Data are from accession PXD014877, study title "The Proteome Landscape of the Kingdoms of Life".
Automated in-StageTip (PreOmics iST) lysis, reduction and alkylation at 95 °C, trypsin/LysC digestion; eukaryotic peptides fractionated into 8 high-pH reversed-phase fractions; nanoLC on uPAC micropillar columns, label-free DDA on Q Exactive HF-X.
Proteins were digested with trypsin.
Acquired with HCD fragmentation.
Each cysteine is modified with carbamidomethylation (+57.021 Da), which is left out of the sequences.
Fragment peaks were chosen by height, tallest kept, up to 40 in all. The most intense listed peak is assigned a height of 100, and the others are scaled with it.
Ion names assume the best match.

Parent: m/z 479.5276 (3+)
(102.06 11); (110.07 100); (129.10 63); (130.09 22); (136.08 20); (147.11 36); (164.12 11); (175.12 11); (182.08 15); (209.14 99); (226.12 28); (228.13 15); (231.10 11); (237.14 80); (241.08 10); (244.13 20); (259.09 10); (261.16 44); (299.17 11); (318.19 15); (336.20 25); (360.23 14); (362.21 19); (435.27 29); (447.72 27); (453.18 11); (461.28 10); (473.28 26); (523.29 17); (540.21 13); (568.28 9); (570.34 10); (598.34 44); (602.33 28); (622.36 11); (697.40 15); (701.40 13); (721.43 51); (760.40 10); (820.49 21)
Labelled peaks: H immonium 110.07 | y1-H2O 129.10 | y1 147.11 | y1-NH3 130.09 | y2-H2O 244.13 | y9²⁺ 540.21 | y7²⁺ 453.18 | a1 102.06 | a2 231.10 | b2-H2O 241.08 | b2 259.09
Putative peptide: EEVSSHDMEMDK [probable, 90%]
Monoisotopic mass: 1435.5595 Da
Error: +1.0 ppm
Explained intensity: 30%
Bonds covered: 4 of 11
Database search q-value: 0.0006
Protein match: Cingulin like 1 (CGNL1, A0A8V0ZUJ6)
Measured neutral mass: 1435.561 Da
Residues whose order the peaks leave open: H6-D11
Likely interfering peptide: HVVVYVNK/2 at m/z 479.28, with b2 237.14 | y2 261.16 | b3 336.20 | y3 360.23 | b4 435.27 | y4 523.29 | b5 598.34 | y5 622.36 | b6 697.40 | y6 721.43 | y7 820.49